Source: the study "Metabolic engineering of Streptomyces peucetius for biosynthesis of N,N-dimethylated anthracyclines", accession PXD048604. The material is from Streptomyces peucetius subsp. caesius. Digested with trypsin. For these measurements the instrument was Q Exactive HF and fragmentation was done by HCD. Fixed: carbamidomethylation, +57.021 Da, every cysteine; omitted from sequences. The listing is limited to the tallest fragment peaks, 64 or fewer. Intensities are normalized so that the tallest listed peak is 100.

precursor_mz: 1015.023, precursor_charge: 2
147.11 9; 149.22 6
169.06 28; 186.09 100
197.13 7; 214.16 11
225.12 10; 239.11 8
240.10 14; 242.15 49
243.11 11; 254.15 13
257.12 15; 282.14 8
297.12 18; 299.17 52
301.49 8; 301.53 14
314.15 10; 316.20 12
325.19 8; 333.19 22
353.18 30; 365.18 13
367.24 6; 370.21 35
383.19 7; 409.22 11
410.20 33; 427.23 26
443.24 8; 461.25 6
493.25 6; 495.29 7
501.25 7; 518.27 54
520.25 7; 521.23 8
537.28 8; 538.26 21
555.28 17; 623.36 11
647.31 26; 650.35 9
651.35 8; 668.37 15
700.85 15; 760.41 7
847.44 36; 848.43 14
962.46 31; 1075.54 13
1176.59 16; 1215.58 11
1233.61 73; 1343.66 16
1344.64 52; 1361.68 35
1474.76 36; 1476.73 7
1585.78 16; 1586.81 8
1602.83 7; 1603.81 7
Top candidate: GQLQQIQGTIDSLEGQWK
Reliability: very high, 99%
Alternative assignments: -
Molecular formula: C88H141N25O30
Calculated mass: 2028.0276 Da
Share of listed intensity explained: 74%
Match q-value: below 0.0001
Source protein: WXG100 family type VII secretion target (OGH68_27070, A0ABY6ICM5)
Protein positions: 28-45
Measured neutral mass: 2028.031 Da
Annotation:
- 147.11: y1
- 169.06: b2-NH3
- 186.09: b2
- 214.16: internal-QL-CO
- 242.15: internal-QL
- 257.12: internal-QQ
- 282.14: b3-NH3
- 299.17: b3
- 333.19: y2
- 370.21: internal-QLQ
- 409.22: b4-H2O
- 410.20: b4-NH3
- 427.23: b4
- 461.25: y3
- 501.25: y4-NH3
- 518.27: y4
- 537.28: b5-H2O
- 555.28: b5
- 647.31: y5
- 650.35: b6-H2O
- 651.35: b6-NH3
- 668.37: b6
- 760.41: y6
- 847.44: y7
- 962.46: y8
- 1075.54: y9
- 1176.59: y10
- 1215.58: y11-H2O
- 1233.61: y11
- 1343.66: y12-H2O
- 1344.64: y12-NH3
- 1361.68: y12
- 1474.76: y13
- 1585.78: y14-NH3
- 1602.83: y14